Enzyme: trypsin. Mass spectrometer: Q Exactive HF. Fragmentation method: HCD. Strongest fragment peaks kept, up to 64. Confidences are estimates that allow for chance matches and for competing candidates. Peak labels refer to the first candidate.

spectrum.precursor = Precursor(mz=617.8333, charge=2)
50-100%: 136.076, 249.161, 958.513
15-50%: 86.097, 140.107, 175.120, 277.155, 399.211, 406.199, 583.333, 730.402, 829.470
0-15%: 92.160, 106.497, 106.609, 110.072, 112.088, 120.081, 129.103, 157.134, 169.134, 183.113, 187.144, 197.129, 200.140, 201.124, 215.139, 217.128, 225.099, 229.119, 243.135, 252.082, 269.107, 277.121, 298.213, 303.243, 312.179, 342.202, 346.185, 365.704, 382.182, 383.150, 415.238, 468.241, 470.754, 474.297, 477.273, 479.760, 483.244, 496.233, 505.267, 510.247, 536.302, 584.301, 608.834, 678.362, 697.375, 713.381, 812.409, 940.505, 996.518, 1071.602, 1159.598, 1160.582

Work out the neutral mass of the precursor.
The expression (m/z − 1.00728) × 2 evaluates to 1233.652 Da.

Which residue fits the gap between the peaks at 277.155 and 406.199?
It works out to 129.044, which fits glutamate (E) (residue mass 129.043).

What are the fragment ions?
ion	m/z
y1 +R	175.120
y2 +H	312.179
y3 +S	399.211
y4 +K(prop)	583.333
y5 +F	730.402
y5^2+	365.704
y6 +V	829.470
y6^2+	415.238
y7 +E	958.513
y7^2+	479.760
y8 +I	1071.602
y8^2+	536.302
b2 +YI	277.155
b3 +E	406.199
b4 +V	505.267
y3-17	382.182
y5-17	713.381
y7-18	940.505
y7-18^2+	470.754
a2	249.161
a4	477.273
precursor-18^2+	608.834
internal-EV-28	201.124
internal-IE-28	215.139
internal-SH	225.099
internal-EV	229.119
internal-IE	243.135
internal-IEV	342.202
imm. L/I	86.097
imm. H	110.072
imm. R-17	112.088
imm. F	120.081
imm. Y	136.076

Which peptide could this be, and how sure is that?
YIEVFK(prop)SHR [90%]

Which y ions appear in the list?
y1, y2, y3, y4, y5, y6, y7 and y8.

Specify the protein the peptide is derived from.
Heterogeneous nuclear ribonucleoprotein F (HNRNPF, P52597), residues 82 to 90.

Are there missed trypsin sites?
Zero missed sites.

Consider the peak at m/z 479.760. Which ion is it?
mz=479.760; ion=y7^2+; description=the last 7 residues (EVFKSHR), charge 2+